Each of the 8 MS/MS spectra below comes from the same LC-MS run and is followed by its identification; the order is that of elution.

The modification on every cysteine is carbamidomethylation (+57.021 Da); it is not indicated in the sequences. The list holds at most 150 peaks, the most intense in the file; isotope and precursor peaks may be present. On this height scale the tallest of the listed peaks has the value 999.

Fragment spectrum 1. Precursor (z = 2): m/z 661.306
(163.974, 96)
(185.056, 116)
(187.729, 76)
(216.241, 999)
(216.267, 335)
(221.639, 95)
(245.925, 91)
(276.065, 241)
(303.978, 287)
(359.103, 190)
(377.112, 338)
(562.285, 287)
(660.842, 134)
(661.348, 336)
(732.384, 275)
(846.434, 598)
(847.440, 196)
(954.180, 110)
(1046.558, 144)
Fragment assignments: 562.285 -> y(5); 732.384 -> y(7); 846.434 -> y(8); 1046.558 -> y(10); 276.065 -> b(2); 377.112 -> b(3); 359.103 -> b(3)-H2O; 847.440 -> y(8)+i
Leading candidate: CDTVNAVAQSEK (prob. 90%)
Protein's organism: Danio rerio

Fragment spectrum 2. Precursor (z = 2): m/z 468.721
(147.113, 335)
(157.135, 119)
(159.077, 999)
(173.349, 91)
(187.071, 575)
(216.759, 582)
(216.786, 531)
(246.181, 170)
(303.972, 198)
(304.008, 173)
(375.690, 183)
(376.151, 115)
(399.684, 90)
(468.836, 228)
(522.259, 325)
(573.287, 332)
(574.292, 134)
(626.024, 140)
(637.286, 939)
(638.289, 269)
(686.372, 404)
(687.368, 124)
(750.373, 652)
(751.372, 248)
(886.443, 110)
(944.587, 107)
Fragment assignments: 147.113 -> y(1); 246.181 -> y(2); 522.259 -> y(4); 637.286 -> y(5); 750.373 -> y(6); 375.690 -> y(6)^2; 187.071 -> b(2); 573.287 -> y(5)-CH4SO; 686.372 -> y(6)-CH4SO; 159.077 -> a(2); 376.151 -> int LDM(ox); 574.292 -> y(5)-CH4SO+i; 638.289 -> y(5)+i; 751.372 -> y(6)+i
Leading candidate: DALDM(ox)EVK (prob. 99%)
Protein's organism: Danio rerio

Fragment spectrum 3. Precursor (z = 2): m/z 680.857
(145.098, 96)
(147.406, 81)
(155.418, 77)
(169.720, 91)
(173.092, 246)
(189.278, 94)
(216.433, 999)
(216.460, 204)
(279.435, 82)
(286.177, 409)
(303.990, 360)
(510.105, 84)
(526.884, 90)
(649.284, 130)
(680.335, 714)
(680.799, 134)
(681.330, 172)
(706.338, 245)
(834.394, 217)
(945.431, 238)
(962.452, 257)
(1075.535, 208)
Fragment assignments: 706.338 -> y(6); 834.394 -> y(7); 962.452 -> y(8); 1075.535 -> y(9); 173.092 -> b(2); 286.177 -> b(3); 945.431 -> y(8)-NH3; 145.098 -> a(2)
Leading candidate: TALLQQSENQTK (prob. 90%)
Protein's organism: Danio rerio

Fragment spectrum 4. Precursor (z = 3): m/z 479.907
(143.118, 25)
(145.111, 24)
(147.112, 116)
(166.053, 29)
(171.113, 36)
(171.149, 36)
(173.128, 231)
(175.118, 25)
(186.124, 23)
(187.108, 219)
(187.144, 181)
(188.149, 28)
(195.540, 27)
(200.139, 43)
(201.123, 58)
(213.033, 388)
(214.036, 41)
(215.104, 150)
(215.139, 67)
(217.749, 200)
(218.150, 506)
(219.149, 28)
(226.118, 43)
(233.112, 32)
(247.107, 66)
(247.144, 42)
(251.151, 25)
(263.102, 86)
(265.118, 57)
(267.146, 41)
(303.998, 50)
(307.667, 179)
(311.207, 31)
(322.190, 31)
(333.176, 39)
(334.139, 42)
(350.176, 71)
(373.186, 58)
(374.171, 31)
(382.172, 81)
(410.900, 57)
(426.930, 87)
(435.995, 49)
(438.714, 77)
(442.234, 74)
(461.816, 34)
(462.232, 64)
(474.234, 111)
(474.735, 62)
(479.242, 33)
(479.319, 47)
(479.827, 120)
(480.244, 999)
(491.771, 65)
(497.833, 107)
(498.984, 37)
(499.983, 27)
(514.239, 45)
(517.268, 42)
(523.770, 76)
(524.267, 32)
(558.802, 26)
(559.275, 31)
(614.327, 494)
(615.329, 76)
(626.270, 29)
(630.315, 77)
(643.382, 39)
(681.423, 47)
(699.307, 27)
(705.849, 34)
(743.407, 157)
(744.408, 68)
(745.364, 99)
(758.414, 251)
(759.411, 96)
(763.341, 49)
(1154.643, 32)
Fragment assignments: 147.112 -> y(1); 626.270 -> y(6); 763.341 -> y(7); 382.172 -> y(7)^2; 438.714 -> y(8)^2; 474.234 -> y(9)^2; 523.770 -> y(10)^2; 186.124 -> y(2)-H2O; 187.108 -> y(2)-NH3; 350.176 -> y(7)-CH4SO^2; 442.234 -> y(9)-CH4SO^2; 491.771 -> y(10)-CH4SO^2; 374.171 -> b(3)-H2O; 265.118 -> a(2); 474.735 -> y(9)^2+i; 524.267 -> y(10)^2+i
Leading candidate: EYVVALHM(ox)TSSGK (prob. 90%)
Protein's organism: Danio rerio

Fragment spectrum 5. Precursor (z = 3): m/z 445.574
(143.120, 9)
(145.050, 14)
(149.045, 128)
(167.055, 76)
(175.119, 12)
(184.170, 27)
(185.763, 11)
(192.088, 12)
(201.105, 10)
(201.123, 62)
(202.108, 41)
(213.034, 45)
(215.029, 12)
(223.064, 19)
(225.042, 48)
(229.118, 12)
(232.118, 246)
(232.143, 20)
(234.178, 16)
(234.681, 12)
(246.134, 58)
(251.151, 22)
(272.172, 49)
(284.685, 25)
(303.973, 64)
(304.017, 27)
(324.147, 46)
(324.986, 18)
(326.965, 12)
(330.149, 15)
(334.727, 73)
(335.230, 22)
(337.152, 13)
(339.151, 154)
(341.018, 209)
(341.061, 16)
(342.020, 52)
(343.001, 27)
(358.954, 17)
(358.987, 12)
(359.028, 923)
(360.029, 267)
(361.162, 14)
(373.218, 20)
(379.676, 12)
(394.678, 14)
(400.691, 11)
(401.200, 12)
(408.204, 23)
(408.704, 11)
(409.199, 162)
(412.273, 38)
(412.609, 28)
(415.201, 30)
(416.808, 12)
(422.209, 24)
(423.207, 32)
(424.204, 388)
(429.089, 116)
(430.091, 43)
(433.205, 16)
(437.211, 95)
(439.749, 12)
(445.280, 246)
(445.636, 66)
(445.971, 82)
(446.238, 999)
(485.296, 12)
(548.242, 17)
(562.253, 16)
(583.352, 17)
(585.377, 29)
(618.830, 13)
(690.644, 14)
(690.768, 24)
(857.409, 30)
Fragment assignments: 175.119 -> y(1); 373.218 -> y(3); 583.352 -> y(5); 439.749 -> y(8)^2; 229.118 -> b(2); 201.123 -> a(2)
Leading candidate: VELDHGTPLPTR (prob. 90%)
Protein's organism: Danio rerio

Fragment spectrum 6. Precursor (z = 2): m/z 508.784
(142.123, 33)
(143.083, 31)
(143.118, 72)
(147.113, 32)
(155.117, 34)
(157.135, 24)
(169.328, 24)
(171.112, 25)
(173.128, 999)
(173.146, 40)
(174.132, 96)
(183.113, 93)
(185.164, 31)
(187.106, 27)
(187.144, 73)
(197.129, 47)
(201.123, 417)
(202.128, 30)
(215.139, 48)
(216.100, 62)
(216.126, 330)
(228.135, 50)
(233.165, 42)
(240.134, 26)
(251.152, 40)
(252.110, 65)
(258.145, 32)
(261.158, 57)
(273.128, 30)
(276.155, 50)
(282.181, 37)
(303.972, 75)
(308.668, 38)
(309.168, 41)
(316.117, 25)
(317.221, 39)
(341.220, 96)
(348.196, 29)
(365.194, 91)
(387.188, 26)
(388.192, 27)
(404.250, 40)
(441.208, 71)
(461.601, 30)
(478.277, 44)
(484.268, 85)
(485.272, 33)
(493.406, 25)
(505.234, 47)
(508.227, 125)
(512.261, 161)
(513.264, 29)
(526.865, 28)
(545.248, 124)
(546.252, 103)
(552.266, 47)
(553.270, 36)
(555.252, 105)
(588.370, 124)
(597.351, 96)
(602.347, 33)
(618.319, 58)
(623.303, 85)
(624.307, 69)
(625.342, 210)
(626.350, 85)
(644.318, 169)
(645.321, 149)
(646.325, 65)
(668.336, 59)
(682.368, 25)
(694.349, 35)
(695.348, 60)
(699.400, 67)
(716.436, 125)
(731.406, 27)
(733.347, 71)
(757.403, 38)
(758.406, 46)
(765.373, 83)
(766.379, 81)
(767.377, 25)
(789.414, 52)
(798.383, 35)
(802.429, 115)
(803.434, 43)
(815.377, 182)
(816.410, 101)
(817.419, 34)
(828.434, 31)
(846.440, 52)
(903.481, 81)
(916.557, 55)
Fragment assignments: 147.113 -> y(1); 261.158 -> y(2); 602.347 -> y(5); 731.406 -> y(6); 802.429 -> y(7); 903.481 -> y(8); 215.139 -> b(2); 197.129 -> b(2)-H2O; 187.144 -> a(2); 803.434 -> y(7)+i
Leading candidate: LTAEDLLNK (prob. 90%)
Protein's organism: Danio rerio
Likely also present: VTVQALSGLK, charge 2, m/z 508.31; its peaks: 201.123 -> b(2); 317.221 -> y(3); 404.250 -> y(4); 588.370 -> y(6); 716.436 -> y(7)

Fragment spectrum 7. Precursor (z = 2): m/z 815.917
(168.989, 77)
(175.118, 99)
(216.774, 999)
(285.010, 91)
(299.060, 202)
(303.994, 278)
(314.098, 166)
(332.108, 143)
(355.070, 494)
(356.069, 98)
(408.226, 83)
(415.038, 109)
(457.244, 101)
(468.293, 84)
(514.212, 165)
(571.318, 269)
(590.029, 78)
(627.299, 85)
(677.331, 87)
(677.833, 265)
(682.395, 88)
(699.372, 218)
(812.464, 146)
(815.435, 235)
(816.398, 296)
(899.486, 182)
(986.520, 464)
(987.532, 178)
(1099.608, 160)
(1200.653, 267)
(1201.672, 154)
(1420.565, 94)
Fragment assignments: 175.118 -> y(1); 571.318 -> y(5); 699.372 -> y(6); 812.464 -> y(7); 899.486 -> y(8); 986.520 -> y(9); 1099.608 -> y(10); 1200.653 -> y(11); 332.108 -> b(3); 457.244 -> y(4)-NH3; 314.098 -> b(3)-H2O; 514.212 -> b(5)-H2O; 627.299 -> b(6)-H2O; 987.532 -> y(9)+i
Leading candidate: DSEVTISSIQPIGER (prob. 99%)
Protein's organism: Danio rerio

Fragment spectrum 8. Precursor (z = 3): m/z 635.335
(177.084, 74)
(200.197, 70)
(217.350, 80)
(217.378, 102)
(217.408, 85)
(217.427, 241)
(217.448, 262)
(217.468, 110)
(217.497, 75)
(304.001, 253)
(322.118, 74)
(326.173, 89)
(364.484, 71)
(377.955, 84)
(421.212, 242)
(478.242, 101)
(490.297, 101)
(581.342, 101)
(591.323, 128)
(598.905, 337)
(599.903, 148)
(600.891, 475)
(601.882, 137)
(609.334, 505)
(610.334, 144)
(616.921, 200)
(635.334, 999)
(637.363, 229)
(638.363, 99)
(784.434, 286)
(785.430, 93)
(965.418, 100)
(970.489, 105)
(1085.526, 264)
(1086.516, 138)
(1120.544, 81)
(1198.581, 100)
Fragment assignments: 490.297 -> y(4); 637.363 -> y(5); 784.434 -> y(6); 970.489 -> y(8); 1085.526 -> y(9); 609.334 -> b(6); 1120.544 -> b(11); 478.242 -> b(5)-H2O; 591.323 -> b(6)-H2O; 581.342 -> a(6); 635.334 -> p^3; 326.173 -> int PID; 610.334 -> b(6)+i; 638.363 -> y(5)+i; 785.430 -> y(6)+i
Leading candidate: IHGSTIPIDGEFFTLTR (prob. 90%)
Protein's organism: Danio rerio

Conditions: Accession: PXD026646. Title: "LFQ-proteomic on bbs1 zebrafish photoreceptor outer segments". In terms of species, the sample is from Danio rerio. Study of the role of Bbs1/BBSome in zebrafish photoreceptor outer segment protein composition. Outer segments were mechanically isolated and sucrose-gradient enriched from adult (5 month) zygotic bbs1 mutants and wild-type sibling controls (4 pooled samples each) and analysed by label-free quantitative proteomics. The sample: material: photoreceptor outer segments (retina); genotype: wild type sibling; time: adult, 5 months; extract: sucrose gradient enriched outer segments. enzyme=trypsin. Acquired on Q Exactive HF with HCD.